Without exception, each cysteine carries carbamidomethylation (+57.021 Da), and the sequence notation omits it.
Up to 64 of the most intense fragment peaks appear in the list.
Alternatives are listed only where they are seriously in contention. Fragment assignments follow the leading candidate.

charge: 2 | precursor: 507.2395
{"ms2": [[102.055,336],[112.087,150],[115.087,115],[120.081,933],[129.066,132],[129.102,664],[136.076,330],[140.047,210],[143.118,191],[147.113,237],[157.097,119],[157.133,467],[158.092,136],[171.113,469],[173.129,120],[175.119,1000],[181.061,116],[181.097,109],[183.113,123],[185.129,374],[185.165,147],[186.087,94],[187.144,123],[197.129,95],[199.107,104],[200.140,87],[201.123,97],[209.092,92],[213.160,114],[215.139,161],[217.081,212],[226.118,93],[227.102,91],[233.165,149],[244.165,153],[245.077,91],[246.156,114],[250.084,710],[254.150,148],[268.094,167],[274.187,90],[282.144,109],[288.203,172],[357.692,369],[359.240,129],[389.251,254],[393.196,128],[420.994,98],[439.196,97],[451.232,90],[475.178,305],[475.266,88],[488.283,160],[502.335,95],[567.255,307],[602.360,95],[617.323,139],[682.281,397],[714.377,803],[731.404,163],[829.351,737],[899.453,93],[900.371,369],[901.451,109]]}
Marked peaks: 175.119 is y1 +R | 439.196 is y3 +TM[Dioxidation] | 567.255 is y4 +Q | 682.281 is y5 +D | 829.351 is y6 +F | 185.129 is b2 +IA | 158.092 is y1-NH3 | 157.133 is a2 | 112.087 is Imm-R-NH3 | 120.081 is Imm-F
Candidate peptides:
#1 IAFDQTM[Dioxidation]R [85%]
Mods: dioxidation on M7 | Elemental formula: C42H68N12O15S | Theoretical neutral mass: 1012.4648 Da | Intensity explained: 31% | Bonds covered: 5 of 7 | Taxon: Stylophora pistillata | Neutral mass: 1012.464 Da | Order not fixed by the main ion series: I1-A2, T6-M7

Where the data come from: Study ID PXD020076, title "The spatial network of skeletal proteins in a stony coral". The analysed material came from Stylophora pistillata. Recorded for this sample: material: skeleton (cleaned skeletal powder); treatment: BS3 cross-linking; extract: EDTA-insoluble skeletal organic matrix. Protease for the digest: trypsin. Run on Q Exactive HF.